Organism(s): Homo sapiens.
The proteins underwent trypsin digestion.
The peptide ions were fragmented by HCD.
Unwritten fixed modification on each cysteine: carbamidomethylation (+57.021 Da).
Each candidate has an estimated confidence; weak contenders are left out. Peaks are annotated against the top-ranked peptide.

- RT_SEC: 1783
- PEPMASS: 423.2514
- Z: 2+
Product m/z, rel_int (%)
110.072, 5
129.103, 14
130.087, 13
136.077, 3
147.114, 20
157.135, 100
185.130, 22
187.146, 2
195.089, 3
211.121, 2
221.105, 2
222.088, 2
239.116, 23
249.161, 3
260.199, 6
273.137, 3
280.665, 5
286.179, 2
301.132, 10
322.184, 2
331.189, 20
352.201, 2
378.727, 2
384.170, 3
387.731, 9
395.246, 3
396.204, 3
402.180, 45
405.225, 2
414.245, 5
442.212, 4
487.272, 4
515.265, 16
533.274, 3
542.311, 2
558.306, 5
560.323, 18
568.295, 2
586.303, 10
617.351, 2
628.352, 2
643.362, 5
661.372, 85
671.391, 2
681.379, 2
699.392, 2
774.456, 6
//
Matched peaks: y1 at 147.114; y2 at 260.199; y4 at 560.323; y4++ at 280.665; y5 at 661.372; y5++ at 331.189; y6 at 774.456; y6++ at 387.731; b2 at 185.130; b3 at 286.179; b5 at 586.303; b6 at 699.392; y1-H2O at 129.103; y1-NH3 at 130.087; y4-H2O at 542.311; y5-H2O at 643.362; y5-H2O++ at 322.184; y6-H2O++ at 378.727; b4-H2O at 405.225; b5-H2O at 568.295; b6-H2O at 681.379; a2 at 157.135; a5 at 558.306; a6 at 671.391; p-H2O++ at 414.245; int. TH-CO at 211.121; int. TH-H2O at 221.105; int. TH at 239.116; int. HY-CO at 273.137; int. HY at 301.132; int. ITH at 352.201; int. THY-H2O at 384.170; int. THY at 402.180; int. ITHY at 515.265; immonium H at 110.072; immonium Y at 136.077
Candidates, best first:
1. AITHYLK, probability 0.95
Molecular formula: C40H64N10O10
Calculated monoisotopic mass: 844.4807 Da
Share of listed intensity explained: 94%
Protein match: Protein IFIT1 homolog B (IFIT1B, Q5T764)
Protein's organism: Homo sapiens
Order taken from the database: H4-Y5